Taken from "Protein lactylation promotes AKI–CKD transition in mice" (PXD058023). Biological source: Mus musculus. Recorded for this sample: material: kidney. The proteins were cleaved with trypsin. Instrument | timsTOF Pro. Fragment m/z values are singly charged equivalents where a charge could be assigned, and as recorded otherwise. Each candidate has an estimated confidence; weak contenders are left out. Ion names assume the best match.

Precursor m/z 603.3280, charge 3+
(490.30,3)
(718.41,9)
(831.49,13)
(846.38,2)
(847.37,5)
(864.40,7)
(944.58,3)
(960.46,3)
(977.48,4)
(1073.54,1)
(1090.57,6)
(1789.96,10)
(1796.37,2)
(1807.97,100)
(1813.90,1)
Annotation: 490.30 [y3], 718.41 [y5], 831.49 [y6], 944.58 [y7], 864.40 [b7], 977.48 [b8], 1090.57 [b9], 847.37 [b7-NH3], 960.46 [b8-NH3], 1073.54 [b9-NH3], 1807.97 [prec]
Sequence: QNQEHNILLDIK(hib)TR (low, 40%)